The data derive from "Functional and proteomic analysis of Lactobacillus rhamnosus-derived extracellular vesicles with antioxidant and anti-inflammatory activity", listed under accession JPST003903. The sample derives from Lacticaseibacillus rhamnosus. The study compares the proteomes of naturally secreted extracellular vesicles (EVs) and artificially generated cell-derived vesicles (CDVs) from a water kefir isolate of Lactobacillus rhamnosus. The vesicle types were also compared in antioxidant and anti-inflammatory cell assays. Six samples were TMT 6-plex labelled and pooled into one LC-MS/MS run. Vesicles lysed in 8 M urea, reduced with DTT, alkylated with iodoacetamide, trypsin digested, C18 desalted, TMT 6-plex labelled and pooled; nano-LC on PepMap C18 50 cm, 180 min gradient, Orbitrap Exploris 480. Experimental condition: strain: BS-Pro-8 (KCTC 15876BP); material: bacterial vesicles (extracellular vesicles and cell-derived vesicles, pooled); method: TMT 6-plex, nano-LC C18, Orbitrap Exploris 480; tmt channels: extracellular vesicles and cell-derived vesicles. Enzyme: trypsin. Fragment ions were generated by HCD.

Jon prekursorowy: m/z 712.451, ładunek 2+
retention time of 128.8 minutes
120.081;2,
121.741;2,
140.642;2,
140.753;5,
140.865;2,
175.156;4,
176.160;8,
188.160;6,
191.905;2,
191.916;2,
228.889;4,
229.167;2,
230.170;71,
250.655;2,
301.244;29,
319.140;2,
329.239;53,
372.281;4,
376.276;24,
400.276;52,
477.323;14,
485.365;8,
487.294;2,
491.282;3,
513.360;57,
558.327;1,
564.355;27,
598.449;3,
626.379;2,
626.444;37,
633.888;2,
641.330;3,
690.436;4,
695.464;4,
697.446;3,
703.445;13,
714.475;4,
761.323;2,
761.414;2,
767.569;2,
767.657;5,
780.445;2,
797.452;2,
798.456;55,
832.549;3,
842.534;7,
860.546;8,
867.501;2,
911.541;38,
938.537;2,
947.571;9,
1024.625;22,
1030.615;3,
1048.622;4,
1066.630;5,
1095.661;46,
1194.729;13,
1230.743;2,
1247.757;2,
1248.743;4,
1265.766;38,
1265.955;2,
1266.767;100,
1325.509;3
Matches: {"(+229.16)-VALLSFSTK(+229.16)": "high"}
Chemical formula: C61[13C]8H116N12[15N]2O17; Calculated mass: 1422.8852 Da; Bond coverage: 7 of 8; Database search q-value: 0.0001; Measured neutral mass: 1422.887 Da; Order taken from the database: S5-F6
Peak labels:
ion	m/z
y1	376.28
y2	477.32
y3	564.36
y5	798.46
y6	911.54
y7	1024.63
y8	1095.66
b1	329.24
b2	400.28
b3	513.36
b4	626.44
b6	860.55
b7	947.57
b8	1048.62
y5-H2O	780.45
b5-H2O	695.46
b6-H2O	842.53
b8-H2O	1030.62
a1	301.24
a2	372.28
a3	485.37
a4	598.45
a6	832.55
precursor-H2O++	703.45
immonium F	120.08
tag ion	230.17